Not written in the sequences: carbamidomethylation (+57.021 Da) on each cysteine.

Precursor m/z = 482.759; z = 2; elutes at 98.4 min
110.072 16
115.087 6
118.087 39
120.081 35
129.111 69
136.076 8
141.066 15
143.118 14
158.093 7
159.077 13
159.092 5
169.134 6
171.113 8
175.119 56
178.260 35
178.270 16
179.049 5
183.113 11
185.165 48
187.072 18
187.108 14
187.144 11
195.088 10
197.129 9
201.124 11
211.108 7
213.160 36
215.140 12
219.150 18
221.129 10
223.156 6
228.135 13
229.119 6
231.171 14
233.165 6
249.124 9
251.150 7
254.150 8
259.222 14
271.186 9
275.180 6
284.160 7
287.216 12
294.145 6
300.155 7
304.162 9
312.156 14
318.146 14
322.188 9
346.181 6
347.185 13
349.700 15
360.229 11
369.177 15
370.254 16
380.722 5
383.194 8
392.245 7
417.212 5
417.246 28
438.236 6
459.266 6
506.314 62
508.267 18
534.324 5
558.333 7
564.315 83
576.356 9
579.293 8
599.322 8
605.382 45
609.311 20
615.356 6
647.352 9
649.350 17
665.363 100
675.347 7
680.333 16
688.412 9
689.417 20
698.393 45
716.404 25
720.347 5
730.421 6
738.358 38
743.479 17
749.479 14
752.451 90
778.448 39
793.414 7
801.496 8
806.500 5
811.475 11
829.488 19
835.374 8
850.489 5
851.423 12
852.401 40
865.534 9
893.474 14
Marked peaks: y1 +R 175.119 | y2 +E 304.162 | y3 +I 417.246 | y4 +F 564.315 | y5 +T 665.363 | y6 +L 778.448 | y7 +D 893.474 | b2 +AD 187.072 | b3 +L 300.155 | y1-NH3 158.093 | y5-H2O 647.352 | y6-H2O++ 380.722 | y7-H2O++ 438.236 | b4-H2O 383.194 | a2 159.077 | imm(F) 120.081
Top hit: ADLTFIER, probability 99%
Elemental formula: C43H69N11O14 | Monoisotopic mass: 963.5025 Da | Cleavages seen: 7 of 7 | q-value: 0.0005 | Species: Rhizobium etli | Measured neutral mass: 963.503 Da

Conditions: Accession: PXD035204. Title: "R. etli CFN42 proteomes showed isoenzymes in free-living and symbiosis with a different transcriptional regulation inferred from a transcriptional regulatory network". Sample: Rhizobium etli CFN 42. Conditions of this sample: strain: CFN42; material: free-living cells; setting: free-living culture; time: 6 h growth; medium: minimal medium with ammonium chloride and succinate. The digesting enzyme was trypsin. Fragment spectra were generated by HCD and measured on LTQ.